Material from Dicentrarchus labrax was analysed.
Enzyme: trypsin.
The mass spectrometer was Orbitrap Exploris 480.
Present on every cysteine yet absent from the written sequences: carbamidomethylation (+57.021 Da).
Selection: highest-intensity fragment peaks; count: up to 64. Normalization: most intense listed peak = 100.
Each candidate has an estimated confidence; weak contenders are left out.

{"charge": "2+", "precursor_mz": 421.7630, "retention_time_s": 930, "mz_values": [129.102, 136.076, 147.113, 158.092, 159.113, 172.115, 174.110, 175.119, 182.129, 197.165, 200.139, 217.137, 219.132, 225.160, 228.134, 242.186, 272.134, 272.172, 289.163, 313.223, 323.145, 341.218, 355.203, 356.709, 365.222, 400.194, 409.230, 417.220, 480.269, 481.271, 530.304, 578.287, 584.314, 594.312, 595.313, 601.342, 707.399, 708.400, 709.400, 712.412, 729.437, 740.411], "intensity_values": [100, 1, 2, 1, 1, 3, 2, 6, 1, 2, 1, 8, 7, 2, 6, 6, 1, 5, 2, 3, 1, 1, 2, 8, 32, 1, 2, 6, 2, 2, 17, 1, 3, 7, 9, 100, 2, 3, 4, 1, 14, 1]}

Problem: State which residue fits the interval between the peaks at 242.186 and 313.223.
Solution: The distance between the peaks is 71.037, which fits the residue mass of alanine (A), 71.037.

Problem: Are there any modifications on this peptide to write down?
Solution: No, there is none to report.

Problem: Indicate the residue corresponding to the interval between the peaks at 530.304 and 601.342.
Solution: Here the gap is 71.038, a match for alanine (A) with its residue mass of 71.037.

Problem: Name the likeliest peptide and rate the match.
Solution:
  IKALQNR | 99%

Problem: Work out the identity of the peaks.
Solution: {"601.342": "y5", "365.222": "y6(2+)", "530.304": "y4", "729.437": "y6", "356.709": "y6-17(2+)", "417.220": "y3", "242.186": "b2", "175.119": "y1", "584.314": "y5-17", "313.223": "b3", "289.163": "y2", "225.160": "b2-17", "400.194": "y3-17", "272.134": "y2-17", "158.092": "y1-17", "200.139": "internal KA", "712.412": "y6-17"}

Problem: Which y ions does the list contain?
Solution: y1, y2, y3, y4, y5 and y6.

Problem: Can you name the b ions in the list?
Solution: b2 and b3.